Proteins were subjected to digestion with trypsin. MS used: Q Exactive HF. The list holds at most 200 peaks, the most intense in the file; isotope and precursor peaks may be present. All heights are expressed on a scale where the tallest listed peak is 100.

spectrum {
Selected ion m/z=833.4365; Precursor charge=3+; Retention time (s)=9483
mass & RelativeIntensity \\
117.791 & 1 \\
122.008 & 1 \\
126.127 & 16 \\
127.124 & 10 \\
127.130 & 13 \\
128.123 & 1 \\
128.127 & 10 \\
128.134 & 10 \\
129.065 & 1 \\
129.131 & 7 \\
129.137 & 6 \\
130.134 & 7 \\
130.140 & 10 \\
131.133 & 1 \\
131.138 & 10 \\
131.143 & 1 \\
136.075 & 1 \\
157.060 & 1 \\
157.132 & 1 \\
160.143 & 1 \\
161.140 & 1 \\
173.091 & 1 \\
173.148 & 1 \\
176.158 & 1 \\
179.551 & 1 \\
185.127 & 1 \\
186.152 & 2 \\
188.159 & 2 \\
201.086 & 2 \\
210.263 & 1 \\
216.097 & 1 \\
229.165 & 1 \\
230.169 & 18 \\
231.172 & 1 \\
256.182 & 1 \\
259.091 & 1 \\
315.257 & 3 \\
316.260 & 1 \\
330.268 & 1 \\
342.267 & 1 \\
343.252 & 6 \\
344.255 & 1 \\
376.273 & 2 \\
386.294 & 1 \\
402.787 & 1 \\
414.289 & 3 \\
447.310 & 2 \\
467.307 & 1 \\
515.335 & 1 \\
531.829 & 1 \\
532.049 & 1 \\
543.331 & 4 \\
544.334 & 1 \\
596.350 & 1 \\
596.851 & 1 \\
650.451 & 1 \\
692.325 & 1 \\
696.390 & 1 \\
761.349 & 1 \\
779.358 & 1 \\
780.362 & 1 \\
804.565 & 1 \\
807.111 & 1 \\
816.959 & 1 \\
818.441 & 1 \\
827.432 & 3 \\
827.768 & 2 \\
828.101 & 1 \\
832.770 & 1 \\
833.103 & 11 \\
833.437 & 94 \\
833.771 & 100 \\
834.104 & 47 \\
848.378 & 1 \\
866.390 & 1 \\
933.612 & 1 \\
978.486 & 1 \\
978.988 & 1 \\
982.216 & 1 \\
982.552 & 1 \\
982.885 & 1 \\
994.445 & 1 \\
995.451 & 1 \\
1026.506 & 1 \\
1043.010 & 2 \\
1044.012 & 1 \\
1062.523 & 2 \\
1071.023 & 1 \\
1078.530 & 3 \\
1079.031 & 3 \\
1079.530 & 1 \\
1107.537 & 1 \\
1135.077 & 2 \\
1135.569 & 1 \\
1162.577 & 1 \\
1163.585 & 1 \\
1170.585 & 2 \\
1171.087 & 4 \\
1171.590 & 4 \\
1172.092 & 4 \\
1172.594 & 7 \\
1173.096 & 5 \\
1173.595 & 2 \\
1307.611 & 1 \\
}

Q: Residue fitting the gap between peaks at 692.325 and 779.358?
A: A gap of 87.033 fits serine (S), residue mass 87.032.

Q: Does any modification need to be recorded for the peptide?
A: Yes. Present: a TMT 6/10/11-plex tag on the N-terminus, methylthio (MMTS) blocking on C4, a TMT 6/10/11-plex tag on K14 and a TMT 6/10/11-plex tag on K16.

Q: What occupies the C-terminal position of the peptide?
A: It is lysine (K).

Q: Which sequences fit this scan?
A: [+229.1629]-IAEC[+45.9877]SSQLAEEEEK[+229.1629]AK[+229.1629] (confidence 99%)

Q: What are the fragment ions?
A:
126.127 → tag reporter
127.124 → tag reporter
127.130 → tag reporter
128.123 → tag reporter
128.127 → tag reporter
128.134 → tag reporter
129.131 → tag reporter
129.137 → tag reporter
130.134 → tag reporter
130.140 → tag reporter
131.133 → tag reporter
131.138 → tag reporter
131.143 → tag reporter
157.132 → internal LA-CO
173.091 → internal AE-CO
185.127 → internal LA
201.086 → internal AE
216.097 → internal SQ
230.169 → intact tag
231.172 → intact tag M+1
259.091 → internal EE
315.257 → a1
316.260 → a1 M+1
343.252 → b1
344.255 → b1 M+1
376.273 → y1
386.294 → a2
402.787 → y3^2+
414.289 → b2
447.310 → y2
467.307 → y4^2+
515.335 → a3
531.829 → y5^2+
543.331 → b3
544.334 → b3 M+1
596.350 → y6^2+
596.851 → y6^2+ M+1
692.325 → b4
696.390 → y8^2+
761.349 → b5-H2O
779.358 → b5
780.362 → b5 M+1
804.565 → y3
816.959 → y10^2+
827.432 → p-H2O^3+
827.768 → p-H2O^3+ M+1
828.101 → p-H2O^3+ M+2
833.437 → p^3+
833.771 → p^3+ M+1
834.104 → p^3+ M+2
848.378 → b6-H2O
866.390 → b6
933.612 → y4
978.486 → y13^2+
978.988 → y13^2+ M+1
994.445 → b7
995.451 → b7 M+1
1026.506 → b14^2+
1043.010 → y14^2+
1078.530 → y15^2+
1079.031 → y15^2+ M+1
1079.530 → a8
1107.537 → b8
1307.611 → b10

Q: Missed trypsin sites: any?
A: 1 (after K14).

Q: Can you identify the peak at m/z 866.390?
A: That peak, m/z 866.390, is b6: the first 6 residues (IAECSS), charge 1+.